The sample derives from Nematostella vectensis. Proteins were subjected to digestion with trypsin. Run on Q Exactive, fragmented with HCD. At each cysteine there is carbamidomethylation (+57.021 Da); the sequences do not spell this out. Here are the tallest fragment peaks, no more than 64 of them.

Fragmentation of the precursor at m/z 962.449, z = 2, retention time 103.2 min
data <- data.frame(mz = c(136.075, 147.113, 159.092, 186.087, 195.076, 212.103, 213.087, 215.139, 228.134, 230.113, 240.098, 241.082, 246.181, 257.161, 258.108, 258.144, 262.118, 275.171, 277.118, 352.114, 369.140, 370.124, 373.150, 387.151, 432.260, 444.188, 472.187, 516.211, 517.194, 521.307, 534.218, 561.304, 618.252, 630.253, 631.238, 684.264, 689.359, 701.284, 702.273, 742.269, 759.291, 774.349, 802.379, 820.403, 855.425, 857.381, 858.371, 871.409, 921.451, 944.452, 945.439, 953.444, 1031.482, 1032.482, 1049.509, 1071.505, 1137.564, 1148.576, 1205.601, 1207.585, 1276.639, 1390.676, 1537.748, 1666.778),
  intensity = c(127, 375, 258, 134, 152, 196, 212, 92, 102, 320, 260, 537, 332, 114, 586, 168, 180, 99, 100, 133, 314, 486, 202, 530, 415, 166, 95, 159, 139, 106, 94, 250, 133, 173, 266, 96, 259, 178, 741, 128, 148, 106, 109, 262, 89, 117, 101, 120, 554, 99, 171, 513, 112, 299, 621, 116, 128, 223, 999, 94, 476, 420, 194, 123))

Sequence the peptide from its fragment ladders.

The precursor appears at m/z 962.449 with charge 2+; its neutral mass is 1922.883 Da.

y ladder, read from the C-terminal end, beginning with water plus a proton (19.018):
y1 147.113: +128.095 = K
y2 246.181: +99.068 = V
y3 432.260: +186.079 = W
y4 561.304: +129.044 = E
y5 689.359: +128.055 = Q
y6 820.403: +131.044 = M
y7 921.451: +101.048 = T
y8 1049.509: +128.058 = Q
y9 1148.576: +99.067 = V
y10 1205.601: +57.025 = G
y11 1276.639: +71.038 = A
y12 1390.676: +114.037 = N
y13 1537.748: +147.072 = F
y14 1666.778: +129.030 = E
How far from the last y ion to MH+? 257.11 = a gap consistent with A + W, or E + Q

With a proton (1.007) as the starting point, the b ladder from the N-terminus reads:
b2 258.108: +257.101 = a gap consistent with A + W, or C(+57.02) + P, or E + Q
b3 387.151: +129.043 = E
b4 534.218: +147.067 = F

Result: [257.101 Da]EFNAGVQTMQEWVK, incomplete where a mass is shown.

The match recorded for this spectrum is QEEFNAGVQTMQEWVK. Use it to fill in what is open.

257.101 Da is QE, whose residues add up to 257.101.
The peptide's calculated mass is 1922.883 Da.

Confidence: 0.99
Marked peaks: {"1205.601": "y10", "702.273": "b6-NH3", "1049.509": "y8", "258.108": "b2", "921.451": "y7", "241.082": "b2-NH3", "387.151": "b3", "953.444": "p-H2O^2+", "370.124": "b3-NH3", "1276.639": "y11", "1390.676": "y12", "432.260": "y3", "147.113": "y1", "246.181": "y2", "230.113": "a2", "369.140": "b3-H2O", "1032.482": "y8-NH3", "631.238": "b5-NH3", "820.403": "y6", "240.098": "b2-H2O", "689.359": "y5", "159.092": "imm. W", "561.304": "y4", "1148.576": "y9", "1537.748": "y13", "262.118": "int(FN)", "701.284": "b6-H2O", "630.253": "b5-H2O", "444.188": "int(QEW)", "516.211": "b4-H2O", "759.291": "b7-NH3", "517.194": "b4-NH3", "186.087": "int(NA)", "1666.778": "y14", "857.381": "b8-H2O", "228.134": "int(VQ)", "858.371": "b8-NH3", "277.118": "int(EF)", "534.218": "b4"}